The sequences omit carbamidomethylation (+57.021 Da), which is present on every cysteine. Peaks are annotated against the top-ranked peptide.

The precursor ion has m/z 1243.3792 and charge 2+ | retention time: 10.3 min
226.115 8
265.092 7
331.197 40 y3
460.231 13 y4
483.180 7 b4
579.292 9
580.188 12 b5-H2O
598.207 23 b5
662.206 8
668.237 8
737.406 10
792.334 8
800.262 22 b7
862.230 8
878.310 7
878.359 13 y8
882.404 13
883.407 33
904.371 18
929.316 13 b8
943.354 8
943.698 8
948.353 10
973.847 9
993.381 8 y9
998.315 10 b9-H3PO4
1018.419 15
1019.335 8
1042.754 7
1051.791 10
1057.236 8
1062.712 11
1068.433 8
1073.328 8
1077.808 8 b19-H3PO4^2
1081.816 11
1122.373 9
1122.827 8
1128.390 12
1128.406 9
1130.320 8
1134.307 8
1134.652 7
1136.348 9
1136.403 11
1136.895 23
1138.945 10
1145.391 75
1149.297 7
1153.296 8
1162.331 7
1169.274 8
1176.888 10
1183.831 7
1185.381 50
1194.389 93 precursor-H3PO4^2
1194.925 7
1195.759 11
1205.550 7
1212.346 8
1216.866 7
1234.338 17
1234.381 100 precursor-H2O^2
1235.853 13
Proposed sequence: ESEHDSDES[Phospho]S[Phospho]DDDSDSEEPSK, fairly high
Mods: phosphorylation on S9 and phosphorylation on S10
Intensity explained: 37%
Bond coverage: 8 of 20
Protein's organism: Homo sapiens
Neutral mass: 2484.744 Da

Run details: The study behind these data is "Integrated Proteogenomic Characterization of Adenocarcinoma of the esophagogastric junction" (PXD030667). The sample analysed here came from Homo sapiens. Protease: trypsin. MS used: autoflex.